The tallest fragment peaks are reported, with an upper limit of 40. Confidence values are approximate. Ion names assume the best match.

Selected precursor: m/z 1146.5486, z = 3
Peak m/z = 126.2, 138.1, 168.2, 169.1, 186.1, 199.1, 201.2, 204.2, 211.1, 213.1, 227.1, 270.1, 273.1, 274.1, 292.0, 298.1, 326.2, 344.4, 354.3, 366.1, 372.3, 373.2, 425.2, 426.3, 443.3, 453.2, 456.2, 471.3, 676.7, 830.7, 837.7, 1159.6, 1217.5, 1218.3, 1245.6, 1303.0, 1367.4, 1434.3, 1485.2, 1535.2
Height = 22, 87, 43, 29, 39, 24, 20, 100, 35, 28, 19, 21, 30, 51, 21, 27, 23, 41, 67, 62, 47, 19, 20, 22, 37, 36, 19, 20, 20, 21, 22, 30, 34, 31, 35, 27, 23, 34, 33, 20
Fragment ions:
m/z 211.1: y3^2 +VFR
m/z 1245.6: y23^2
m/z 830.7: y23^3
m/z 1303.0: y24^2 +D
m/z 273.1: b4
m/z 372.3: b5 +V
m/z 471.3: b6 +V
m/z 1367.4: y25-H2O^2
m/z 199.1: b3-NH3
m/z 453.2: b6-H2O
ID: GTGGVVTDFDGDGMLDLILSHGESM(+15.99)AQPLSVFR
Chance of being right: 55%

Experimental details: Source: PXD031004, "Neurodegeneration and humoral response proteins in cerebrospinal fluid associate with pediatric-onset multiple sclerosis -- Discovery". Sample from Homo sapiens. Sample conditions: material: cerebrospinal fluid; time: first demyelinating attack. The peptides result from digestion with trypsin. Acquisition instrument: Orbitrap Fusion. Low-resolution MS/MS; allow 0.5 m/z on fragment masses.